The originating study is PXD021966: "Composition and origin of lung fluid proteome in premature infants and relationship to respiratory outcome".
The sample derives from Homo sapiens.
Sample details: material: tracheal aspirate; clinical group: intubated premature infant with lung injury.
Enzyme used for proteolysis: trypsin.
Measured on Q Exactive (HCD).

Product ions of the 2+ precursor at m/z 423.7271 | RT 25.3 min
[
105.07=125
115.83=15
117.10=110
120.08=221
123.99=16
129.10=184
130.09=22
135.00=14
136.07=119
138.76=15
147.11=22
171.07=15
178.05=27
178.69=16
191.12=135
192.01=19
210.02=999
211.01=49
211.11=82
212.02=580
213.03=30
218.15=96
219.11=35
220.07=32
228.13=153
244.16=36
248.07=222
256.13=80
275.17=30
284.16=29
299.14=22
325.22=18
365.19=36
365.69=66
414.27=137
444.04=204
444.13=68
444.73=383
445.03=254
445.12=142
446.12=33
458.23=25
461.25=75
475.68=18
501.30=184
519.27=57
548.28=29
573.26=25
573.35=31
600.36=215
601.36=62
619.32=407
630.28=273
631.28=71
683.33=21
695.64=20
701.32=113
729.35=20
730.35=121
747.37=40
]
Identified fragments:
mz,ion
129.10,y1-H2O
130.09,y1-NH3
147.11,y1
211.11,b2-NH3
228.13,b2
275.17,y2
365.19,y6-H2O 2+
461.25,y3
548.28,y4
619.32,y5
730.35,y6-NH3
747.37,y6
Candidates:
1. VQASWQK - 99%
Molecular formula: C38H59N11O11
Error: +0.1 ppm
Peptide ends: one end was not made by the enzyme